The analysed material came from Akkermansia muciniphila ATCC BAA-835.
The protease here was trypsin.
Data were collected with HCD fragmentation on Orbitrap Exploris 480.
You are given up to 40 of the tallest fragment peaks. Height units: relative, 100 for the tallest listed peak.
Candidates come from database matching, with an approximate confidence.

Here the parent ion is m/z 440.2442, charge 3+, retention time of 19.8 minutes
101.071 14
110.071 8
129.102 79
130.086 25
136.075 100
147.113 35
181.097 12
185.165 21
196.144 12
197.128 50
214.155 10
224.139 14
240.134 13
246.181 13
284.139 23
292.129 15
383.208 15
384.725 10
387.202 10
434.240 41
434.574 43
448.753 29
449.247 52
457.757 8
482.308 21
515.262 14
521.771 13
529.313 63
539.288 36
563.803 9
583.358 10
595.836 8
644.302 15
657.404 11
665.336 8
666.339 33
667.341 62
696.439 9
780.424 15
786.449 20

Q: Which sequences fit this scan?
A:
- QLYQEKPWVK (0.99)

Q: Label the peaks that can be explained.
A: 101.071 is a1, 129.102 is y1-H2O, 130.086 is y1-NH3, 136.075 is imm Y, 147.113 is y1, 214.155 is a2, 224.139 is b2-H2O, 246.181 is y2, 284.139 is int. PW, 292.129 is int. YQ, 383.208 is int. PWV, 384.725 is y6-H2O(2+), 387.202 is b3-H2O, 434.240 is precursor-H2O(3+), 434.574 is precursor-H2O(3+) isotope, 448.753 is y7-H2O(2+), 449.247 is y7-NH3(2+), 457.757 is y7(2+), 515.262 is b4-H2O, 529.313 is y4, 539.288 is y8(2+), 595.836 is y9(2+), 644.302 is b5-H2O, 657.404 is y5, 786.449 is y6